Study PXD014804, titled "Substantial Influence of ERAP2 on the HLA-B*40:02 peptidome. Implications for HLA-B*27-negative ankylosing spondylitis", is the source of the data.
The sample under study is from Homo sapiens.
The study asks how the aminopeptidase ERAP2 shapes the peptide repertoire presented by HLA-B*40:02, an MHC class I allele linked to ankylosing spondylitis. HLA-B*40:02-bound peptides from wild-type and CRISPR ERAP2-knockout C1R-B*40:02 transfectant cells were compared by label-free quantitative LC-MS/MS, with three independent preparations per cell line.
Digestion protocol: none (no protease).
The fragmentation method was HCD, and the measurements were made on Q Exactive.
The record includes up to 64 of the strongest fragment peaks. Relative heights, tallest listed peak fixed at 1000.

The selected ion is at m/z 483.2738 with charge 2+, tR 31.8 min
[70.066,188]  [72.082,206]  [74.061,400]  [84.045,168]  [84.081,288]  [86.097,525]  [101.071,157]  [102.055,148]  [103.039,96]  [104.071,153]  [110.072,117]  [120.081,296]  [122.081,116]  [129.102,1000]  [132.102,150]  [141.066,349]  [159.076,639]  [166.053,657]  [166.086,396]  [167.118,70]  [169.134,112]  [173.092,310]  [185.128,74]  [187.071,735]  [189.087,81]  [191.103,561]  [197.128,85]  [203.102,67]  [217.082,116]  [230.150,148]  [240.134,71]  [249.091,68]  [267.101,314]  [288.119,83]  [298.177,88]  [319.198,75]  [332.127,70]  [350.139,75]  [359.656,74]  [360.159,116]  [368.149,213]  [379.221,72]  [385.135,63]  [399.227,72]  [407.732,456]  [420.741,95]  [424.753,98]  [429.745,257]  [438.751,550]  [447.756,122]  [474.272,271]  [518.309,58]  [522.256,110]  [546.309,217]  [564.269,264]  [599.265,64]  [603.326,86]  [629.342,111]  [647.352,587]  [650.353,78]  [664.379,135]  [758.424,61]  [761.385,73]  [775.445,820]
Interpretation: REFLTKTA (confident)
PTMs: none | Monoisotopic mass: 964.5342 Da | Error: -1.2 ppm | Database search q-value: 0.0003 | Neutral mass: 964.533 Da | Order taken from the database: R1-L4
Marked peaks: 74.061 immonium T, 84.045 immonium E-H2O, 84.081 immonium K-NH3, 86.097 immonium L/I, 102.055 immonium E, 120.081 immonium F, 173.092 y2-H2O, 191.103 y2, 319.198 y3, 379.221 b6-H2O²⁺, 429.745 b7-H2O²⁺, 438.751 b7²⁺, 474.272 p-H2O²⁺, 518.309 a4, 546.309 b4, 629.342 b5-H2O, 647.352 b5, 758.424 b6-NH3, 775.445 b6
Likely also present: GETDPVTTM[+15.9949] (2+), giving 166.053 y1, 187.071 b2, 267.101 y2, 288.119 b3, 368.149 y3, 564.269 y5, 599.265 b6